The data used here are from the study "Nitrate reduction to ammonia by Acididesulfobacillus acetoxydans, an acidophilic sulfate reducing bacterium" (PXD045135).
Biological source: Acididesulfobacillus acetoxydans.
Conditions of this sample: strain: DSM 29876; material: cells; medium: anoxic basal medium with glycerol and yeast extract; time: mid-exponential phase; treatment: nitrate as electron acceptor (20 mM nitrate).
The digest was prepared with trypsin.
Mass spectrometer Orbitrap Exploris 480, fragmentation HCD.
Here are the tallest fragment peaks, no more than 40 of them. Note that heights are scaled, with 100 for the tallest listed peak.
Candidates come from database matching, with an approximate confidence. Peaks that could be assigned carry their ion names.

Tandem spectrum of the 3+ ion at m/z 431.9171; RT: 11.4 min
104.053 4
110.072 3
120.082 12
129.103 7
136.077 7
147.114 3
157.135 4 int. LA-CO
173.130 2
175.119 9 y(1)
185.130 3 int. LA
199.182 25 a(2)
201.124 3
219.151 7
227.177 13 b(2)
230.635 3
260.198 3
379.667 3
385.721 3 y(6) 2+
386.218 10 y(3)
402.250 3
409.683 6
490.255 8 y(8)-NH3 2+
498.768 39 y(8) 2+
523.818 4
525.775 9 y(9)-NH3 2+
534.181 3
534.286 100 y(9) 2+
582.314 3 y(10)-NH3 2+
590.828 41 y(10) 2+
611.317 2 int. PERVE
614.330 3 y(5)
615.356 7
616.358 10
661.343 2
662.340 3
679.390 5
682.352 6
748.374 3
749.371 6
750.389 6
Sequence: LLAPERVEPNR [99%]
Mods: none
Elemental formula: C56H96N18O17
Monoisotopic mass: 1292.7201 Da
Mass error: +7.2 ppm
Explained intensity: 69%
Bonds covered: 7 of 10
Protein match: Phosphate propanoyltransferase (DEACI_0805, A0A8S0XCS4)
Organism: Acididesulfobacillus acetoxydans
Observed mass: 1292.729 Da
Order taken from the database: P4-E5, V7-E8, P9-N10